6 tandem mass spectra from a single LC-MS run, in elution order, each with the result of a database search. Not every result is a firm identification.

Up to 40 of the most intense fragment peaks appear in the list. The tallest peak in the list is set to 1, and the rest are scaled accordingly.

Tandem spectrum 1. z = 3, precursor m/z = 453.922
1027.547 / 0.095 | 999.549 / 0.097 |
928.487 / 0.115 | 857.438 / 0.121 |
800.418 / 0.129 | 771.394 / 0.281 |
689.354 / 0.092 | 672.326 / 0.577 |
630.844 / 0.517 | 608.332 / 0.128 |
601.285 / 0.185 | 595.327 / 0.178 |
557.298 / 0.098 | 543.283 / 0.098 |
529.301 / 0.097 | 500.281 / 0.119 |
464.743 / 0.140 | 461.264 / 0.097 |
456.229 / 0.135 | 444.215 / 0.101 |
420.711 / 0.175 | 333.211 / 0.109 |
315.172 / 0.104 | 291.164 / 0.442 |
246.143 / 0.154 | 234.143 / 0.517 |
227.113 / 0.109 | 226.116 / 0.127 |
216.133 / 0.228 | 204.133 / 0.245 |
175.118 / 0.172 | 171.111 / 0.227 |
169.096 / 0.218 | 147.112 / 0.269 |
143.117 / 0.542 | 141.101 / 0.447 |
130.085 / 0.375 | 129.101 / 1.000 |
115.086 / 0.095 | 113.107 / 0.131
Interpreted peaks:
ion	m/z
y1-H2O	129.101
y1-NH3	130.085
a2	143.117
y1	147.112
b2	171.111
y2-H2O	216.133
y2	234.143
internal ASR	315.172
y3	333.211
internal ASRE	444.215
b5	543.283
y10 2+	595.327
y11 2+	630.844
b7	771.394
a9	999.549
b9	1027.547
Proposed peptide: VASRELDK[+57.0215]AVSK
Estimated confidence: toss-up

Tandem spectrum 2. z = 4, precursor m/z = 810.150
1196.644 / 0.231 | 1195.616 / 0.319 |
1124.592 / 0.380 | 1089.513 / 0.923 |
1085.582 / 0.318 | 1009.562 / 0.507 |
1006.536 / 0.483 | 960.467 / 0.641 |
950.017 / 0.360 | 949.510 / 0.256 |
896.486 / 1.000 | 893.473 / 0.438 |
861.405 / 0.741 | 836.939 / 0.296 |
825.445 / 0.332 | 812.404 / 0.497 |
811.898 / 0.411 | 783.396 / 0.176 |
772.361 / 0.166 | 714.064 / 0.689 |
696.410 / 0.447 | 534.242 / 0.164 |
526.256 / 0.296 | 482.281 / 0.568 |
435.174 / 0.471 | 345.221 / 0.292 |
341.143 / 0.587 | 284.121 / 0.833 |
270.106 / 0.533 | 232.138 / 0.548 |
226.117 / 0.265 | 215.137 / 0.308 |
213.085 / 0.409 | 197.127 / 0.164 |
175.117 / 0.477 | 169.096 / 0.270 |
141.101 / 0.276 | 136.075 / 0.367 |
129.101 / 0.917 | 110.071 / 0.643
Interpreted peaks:
ion	m/z
H immonium	110.071
Y immonium	136.075
b2-NH3	169.096
y1	175.117
internal TL-H2O	197.127
internal PD	213.085
internal TL	215.137
y2	232.138
internal GPD	270.106
internal PAD	284.121
internal PDGA	341.143
y3	345.221
y4	482.281
b6	526.256
y6	696.410
b8-H2O	772.361
y15 2+	783.396
y16 2+	811.898
y16 2+ iso1	812.404
y7	825.445
b9	861.405
y8	896.486
b10	960.467
y9	1009.562
b11	1089.513
y10	1124.592
y11	1195.616
Proposed peptide: KGPDGAYTAVEPADGALGPDGTADIAETLHIGR isolated at M+2
Estimated confidence: very likely
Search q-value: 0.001
Stretches of unproven order: K1-A6, Y7-A9, P12-L17, P19-T22, T28-L29

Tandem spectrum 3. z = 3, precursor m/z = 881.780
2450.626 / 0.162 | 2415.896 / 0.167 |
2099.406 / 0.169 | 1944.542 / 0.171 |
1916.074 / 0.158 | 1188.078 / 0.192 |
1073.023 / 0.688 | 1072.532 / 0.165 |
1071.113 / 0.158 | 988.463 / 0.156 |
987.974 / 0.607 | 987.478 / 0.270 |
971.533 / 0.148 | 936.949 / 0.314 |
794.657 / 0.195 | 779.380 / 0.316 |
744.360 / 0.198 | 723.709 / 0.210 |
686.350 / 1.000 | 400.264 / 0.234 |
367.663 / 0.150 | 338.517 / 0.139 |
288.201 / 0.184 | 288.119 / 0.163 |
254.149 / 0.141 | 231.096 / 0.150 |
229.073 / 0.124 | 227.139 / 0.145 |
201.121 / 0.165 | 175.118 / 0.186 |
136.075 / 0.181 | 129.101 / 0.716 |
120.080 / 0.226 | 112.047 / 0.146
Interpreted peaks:
ion	m/z
y1	175.118
internal TEG	288.119
y13 2+	686.350
y15 2+	779.380
y18 2+	936.949
b10	971.533
y19 2+	987.478
y19 2+ iso1	987.974
y21 2+	1072.532
Proposed peptide: LGVTEGLTSLDAN[+0.9840]GSAAPALAESWRR
Estimated confidence: very likely
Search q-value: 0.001
Stretches of unproven order: L1-E5, G6-L7, S9-L10, A12-N13, G14-R25

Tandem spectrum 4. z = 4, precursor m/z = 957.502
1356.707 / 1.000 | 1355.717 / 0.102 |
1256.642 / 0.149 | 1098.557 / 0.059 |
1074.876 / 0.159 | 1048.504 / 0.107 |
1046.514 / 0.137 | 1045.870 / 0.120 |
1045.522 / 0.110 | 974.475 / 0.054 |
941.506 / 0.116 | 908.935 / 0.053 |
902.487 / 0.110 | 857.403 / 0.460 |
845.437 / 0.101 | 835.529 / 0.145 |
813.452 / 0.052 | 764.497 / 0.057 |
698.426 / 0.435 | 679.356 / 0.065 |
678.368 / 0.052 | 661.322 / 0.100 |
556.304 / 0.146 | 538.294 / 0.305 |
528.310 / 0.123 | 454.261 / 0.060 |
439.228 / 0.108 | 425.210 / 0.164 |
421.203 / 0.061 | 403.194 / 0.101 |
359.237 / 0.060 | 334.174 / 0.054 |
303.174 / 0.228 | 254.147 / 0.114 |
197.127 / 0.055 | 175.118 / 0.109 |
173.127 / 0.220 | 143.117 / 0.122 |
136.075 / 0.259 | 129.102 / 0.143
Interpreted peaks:
ion	m/z
Y immonium	136.075
a2	173.127
y1	175.118
internal LYG	334.174
b4-H2O	403.194
b4	421.203
internal DPLK	454.261
y12 2+	678.368
y6	698.426
y7	813.452
y8	941.506
y32 3+	1045.522
y11	1256.642
y12	1355.717
Proposed peptide: SLYGLASGGGGSDPASATRLPSVANAIVTDVQDPLKQGR isolated at M+1
Estimated confidence: toss-up

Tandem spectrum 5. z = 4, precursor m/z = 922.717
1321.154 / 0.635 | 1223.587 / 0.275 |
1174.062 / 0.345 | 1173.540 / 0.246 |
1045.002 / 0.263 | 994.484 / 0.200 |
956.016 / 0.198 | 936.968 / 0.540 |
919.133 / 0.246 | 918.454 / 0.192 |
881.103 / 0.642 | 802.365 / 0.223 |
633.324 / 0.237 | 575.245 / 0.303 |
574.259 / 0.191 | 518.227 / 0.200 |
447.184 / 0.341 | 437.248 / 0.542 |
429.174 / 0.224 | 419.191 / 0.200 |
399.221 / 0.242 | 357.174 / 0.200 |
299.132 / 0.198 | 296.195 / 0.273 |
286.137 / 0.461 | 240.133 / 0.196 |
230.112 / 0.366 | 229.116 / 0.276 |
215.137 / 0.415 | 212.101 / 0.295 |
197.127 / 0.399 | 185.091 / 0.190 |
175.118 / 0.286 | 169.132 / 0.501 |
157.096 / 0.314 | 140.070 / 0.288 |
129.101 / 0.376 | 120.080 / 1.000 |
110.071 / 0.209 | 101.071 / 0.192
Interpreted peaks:
ion	m/z
a1	101.071
H immonium	110.071
F immonium	120.080
internal GV-CO	129.101
internal GV	157.096
internal PV-CO	169.132
y1	175.118
internal PV	197.127
b2-H2O	212.101
internal VE	229.116
b2	230.112
internal GVE	286.137
internal PVV	296.195
b3-H2O	299.132
internal VEQ	357.174
internal GVEI	399.221
y3	437.248
b4-NH3	447.184
b6-H2O	574.259
b6-NH3	575.245
y10 2+	633.324
b8-H2O	802.365
y22 3+	881.103
y15 2+	936.968
y16 2+	994.484
y17 2+	1045.002
y22 2+	1321.154
Proposed peptide: QTSFAGVEILPVVEQTDHIEIDESELRVDVYR isolated at M+1
Estimated confidence: very likely
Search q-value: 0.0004
Stretches of unproven order: Q1-T2, S3-L10, P11-Q15, H18-D22, E23-D29, V30-Y31

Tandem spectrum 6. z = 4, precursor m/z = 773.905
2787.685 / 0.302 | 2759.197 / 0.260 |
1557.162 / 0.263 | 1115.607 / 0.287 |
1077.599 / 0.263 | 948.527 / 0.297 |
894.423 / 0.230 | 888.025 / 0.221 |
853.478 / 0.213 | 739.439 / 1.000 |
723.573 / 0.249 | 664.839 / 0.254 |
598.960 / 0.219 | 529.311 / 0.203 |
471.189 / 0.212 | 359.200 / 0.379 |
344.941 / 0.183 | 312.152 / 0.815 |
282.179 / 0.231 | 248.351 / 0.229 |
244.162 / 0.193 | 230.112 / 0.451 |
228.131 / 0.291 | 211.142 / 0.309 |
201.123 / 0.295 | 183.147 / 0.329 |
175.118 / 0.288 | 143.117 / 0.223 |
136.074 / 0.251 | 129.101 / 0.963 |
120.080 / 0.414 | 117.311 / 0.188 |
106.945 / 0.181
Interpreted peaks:
ion	m/z
F immonium	120.080
y1	175.118
b2	228.131
internal PLA	282.179
internal PVD	312.152
y3	359.200
y5	529.311
y7	739.439
y8	853.478
Proposed peptide: INPIEDM[+15.9949]PFLEDGTPVDIILNPLAVPSR isolated at M+1
Estimated confidence: toss-up

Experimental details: Organism of origin: Streptomyces coelicolor A3(2). YEME cultures treated with 0.25 µg/ml tetracycline for 2 h; 70S ribosomes purified by sucrose gradient, urea denatured, reduced, alkylated, trypsin digested, C18 cleaned; nanoLC C18 100 min gradient, Q Exactive HCD, label-free quantification in MaxQuant. Sample details: strain: A3(2); material: 70S ribosome fraction; genotype: wild type; treatment: untreated. Protein cleavage by trypsin. Acquisition details: instrument Q Exactive, fragmentation HCD.